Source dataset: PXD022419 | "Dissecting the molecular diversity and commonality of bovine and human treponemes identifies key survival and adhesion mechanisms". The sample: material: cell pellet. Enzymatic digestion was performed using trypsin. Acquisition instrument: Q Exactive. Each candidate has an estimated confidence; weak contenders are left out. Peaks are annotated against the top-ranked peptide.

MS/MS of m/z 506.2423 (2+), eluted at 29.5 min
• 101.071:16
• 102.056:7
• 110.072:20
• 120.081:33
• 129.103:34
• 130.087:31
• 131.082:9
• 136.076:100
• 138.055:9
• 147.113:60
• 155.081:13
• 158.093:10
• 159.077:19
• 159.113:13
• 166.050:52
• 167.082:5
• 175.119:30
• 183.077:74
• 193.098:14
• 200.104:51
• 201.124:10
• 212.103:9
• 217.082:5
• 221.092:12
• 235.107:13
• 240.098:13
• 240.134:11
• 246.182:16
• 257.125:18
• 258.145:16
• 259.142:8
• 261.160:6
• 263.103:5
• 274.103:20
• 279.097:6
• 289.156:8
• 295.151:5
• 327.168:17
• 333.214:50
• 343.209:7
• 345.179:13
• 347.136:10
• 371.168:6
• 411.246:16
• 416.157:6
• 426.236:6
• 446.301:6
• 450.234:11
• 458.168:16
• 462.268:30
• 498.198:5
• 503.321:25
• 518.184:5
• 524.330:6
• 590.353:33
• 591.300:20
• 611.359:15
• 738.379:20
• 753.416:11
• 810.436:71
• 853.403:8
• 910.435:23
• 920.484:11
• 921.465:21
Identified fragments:
m/z 120.081: immonium F
m/z 462.268: y4
m/z 175.119: y1
m/z 910.435: y8
m/z 274.103: b3
m/z 738.379: y6
m/z 159.077: b2
m/z 158.093: y1-17
m/z 131.082: a2
m/z 259.142: y2-17
m/z 853.403: y7
m/z 102.056: immonium E
Assignment: TGDFESVTR
Estimated confidence: 99%
Precursor mass error: +3.1 ppm | Bonds covered: 5 of 8 | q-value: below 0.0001 | Protein match: 2-dehydro-3-deoxyphosphogluconate aldolase/4-hydroxy-2-oxoglutarate aldolase (HMPREF9195_00172, A0AA87NU34) | Measured neutral mass: 1010.470 Da